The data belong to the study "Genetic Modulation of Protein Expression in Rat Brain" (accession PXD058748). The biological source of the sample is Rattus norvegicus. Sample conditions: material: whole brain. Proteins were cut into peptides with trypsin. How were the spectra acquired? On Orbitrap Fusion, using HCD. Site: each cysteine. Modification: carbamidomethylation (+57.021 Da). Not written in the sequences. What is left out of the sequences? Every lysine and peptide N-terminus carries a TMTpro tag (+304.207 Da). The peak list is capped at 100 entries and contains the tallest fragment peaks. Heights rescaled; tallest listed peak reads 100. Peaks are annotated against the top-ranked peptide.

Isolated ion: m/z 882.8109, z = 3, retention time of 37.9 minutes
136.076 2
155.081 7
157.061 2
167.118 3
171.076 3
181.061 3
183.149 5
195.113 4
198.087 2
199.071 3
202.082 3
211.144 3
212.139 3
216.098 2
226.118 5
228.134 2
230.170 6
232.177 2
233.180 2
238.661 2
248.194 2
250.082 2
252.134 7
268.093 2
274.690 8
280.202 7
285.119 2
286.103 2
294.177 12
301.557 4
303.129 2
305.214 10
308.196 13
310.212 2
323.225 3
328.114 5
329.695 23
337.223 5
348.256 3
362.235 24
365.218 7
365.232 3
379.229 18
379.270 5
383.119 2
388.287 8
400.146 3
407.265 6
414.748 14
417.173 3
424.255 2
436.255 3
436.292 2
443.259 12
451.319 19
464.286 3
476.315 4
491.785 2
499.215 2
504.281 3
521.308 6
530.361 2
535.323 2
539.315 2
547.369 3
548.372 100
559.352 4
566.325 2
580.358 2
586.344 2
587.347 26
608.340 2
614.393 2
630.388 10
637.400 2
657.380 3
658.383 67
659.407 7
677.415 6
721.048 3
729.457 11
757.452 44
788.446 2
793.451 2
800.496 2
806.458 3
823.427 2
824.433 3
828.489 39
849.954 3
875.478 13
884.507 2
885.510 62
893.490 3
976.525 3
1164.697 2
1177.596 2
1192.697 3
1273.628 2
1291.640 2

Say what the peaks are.
155.081 (internal-GP), 167.118 (internal-PP-CO), 183.149 (internal-PL-CO), 195.113 (internal-PP), 202.082 (internal-NS), 211.144 (internal-PL), 226.118 (internal-PQ), 228.134 (internal-VAG), 252.134 (internal-GPP), 274.690 (y2²⁺), 305.214 (intact tag), 308.196 (internal-PPL), 310.212 (internal-PLV), 362.235 (b1), 365.218 (internal-GPPL), 407.265 (internal-PPLV), 424.255 (internal-PLVN), 451.319 (y1), 521.308 (internal-PPLVN), 530.361 (y2-H2O), 548.372 (y2), 559.352 (a3), 587.347 (b3), 608.340 (internal-PPLVNS), 630.388 (a4), 658.383 (b4), 659.407 (y3-H2O), 677.415 (y3), 729.457 (a5), 757.452 (b5), 788.446 (y4-H2O), 800.496 (a6), 806.458 (y4), 828.489 (b6), 875.478 (y5-H2O), 885.510 (b7), 893.490 (y5), 976.525 (y6-CH4SO), 1164.697 (a10), 1177.596 (y8-CH4SO), 1192.697 (b10), 1291.640 (y9-CH4SO)

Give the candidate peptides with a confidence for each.
GPQAVAGPPLVNSNM(+15.99)SEEPK - high